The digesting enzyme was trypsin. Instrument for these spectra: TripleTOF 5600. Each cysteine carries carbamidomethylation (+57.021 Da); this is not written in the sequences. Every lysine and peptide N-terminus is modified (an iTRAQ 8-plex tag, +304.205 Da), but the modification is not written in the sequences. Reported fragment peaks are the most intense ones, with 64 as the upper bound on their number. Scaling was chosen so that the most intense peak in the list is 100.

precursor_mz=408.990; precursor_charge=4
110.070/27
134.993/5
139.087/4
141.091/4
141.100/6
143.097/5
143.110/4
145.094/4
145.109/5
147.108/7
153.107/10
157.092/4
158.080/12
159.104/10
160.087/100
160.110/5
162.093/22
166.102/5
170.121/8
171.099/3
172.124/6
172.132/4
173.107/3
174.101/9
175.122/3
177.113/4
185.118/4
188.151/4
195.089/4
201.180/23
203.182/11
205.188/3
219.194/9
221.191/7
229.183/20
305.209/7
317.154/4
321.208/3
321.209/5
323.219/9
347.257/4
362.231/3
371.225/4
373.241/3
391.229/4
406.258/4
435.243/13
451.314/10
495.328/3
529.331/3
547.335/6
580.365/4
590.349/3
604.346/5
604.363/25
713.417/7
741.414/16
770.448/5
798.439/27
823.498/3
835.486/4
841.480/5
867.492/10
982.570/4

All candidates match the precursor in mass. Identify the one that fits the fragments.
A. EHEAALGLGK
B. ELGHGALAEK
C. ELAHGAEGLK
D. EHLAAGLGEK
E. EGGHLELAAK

Candidate B.

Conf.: 0.99
Ions assigned:
  110.07 immonium H
  406.26 a1+
  435.24 b6++
  451.31 y1+
  529.33 b2-H2O+
  547.34 b2+
  580.37 y2+
  604.36 b3+
  741.41 b4+
  770.45 a5+
  798.44 b5+
  982.57 b7+